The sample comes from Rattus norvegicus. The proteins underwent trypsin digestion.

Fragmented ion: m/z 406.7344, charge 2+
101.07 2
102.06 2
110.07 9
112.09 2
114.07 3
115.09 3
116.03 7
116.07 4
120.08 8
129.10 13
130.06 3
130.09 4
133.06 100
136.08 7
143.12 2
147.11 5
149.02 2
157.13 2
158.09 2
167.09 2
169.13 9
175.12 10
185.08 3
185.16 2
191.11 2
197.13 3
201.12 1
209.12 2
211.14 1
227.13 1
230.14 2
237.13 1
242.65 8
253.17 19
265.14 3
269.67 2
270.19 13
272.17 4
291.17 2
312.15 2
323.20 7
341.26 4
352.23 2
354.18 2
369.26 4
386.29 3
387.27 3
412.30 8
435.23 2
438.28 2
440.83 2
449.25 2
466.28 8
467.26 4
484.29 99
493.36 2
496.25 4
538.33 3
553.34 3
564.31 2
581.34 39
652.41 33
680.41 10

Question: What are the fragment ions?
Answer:
133.06,y1 +N
270.19,b2 +LR
369.26,b3 +V
484.29,b4 +D
242.65,b4(2+)
581.34,b5 +P
291.17,b5(2+)
680.41,b6 +V
116.03,y1-NH3
312.15,y3-NH3
253.17,b2-NH3
352.23,b3-NH3
466.28,b4-H2O
467.26,b4-NH3
564.31,b5-NH3
341.26,a3
553.34,a5
652.41,a6
169.13,int. PV-CO
197.13,int. PV
112.09,immonium R-NH3

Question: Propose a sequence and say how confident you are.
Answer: LRVDPVN [0.95]

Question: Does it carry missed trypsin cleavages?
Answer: Count: 1. Location: after R2.

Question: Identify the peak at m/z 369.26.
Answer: m/z: 369.26 | Ion: b3 | Description: the first 3 residues (LRV), charge 1+

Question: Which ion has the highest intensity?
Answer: m/z 133.06 corresponds to y1, i.e. the last residue (N), charge 1+.

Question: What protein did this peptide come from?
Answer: Hemoglobin subunit alpha-1/2 (Hba1, P01946), residues 92 to 98 (shared; other genes: 6).